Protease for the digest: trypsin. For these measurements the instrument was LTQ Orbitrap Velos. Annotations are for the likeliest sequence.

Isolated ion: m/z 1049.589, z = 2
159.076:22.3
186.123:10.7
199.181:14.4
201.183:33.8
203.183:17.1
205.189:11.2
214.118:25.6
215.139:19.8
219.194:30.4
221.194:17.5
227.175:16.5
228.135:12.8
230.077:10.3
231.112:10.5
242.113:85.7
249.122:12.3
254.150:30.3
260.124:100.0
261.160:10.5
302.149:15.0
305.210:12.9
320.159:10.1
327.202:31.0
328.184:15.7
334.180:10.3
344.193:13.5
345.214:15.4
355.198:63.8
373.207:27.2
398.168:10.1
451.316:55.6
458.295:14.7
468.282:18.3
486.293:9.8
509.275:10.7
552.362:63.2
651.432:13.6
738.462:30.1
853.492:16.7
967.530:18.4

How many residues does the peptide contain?
17 residues.

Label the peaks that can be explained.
{"451.32": "y1", "552.36": "y2", "651.43": "y3", "738.46": "y4", "853.49": "y5", "967.53": "y6", "159.08": "b2", "260.12": "b3", "373.21": "b4", "486.29": "b5", "242.11": "b3-18", "355.20": "b4-18", "468.28": "b5-18", "345.21": "a4", "458.30": "a5", "186.12": "internal-NV-28", "199.18": "internal-LL-28", "214.12": "internal-NV", "215.14": "internal-TL", "227.18": "internal-LL", "228.14": "internal-IN", "230.08": "internal-ND", "231.11": "internal-FT-18", "249.12": "internal-FT", "261.16": "internal-LF", "302.15": "internal-FTA-18", "320.16": "internal-FTA", "327.20": "internal-INV", "305.21": "intact tag"}

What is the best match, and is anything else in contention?
TGTLLFTAINVNDSVTK(+304.21)
Chance of being right: 0.99
Not ruled out: none found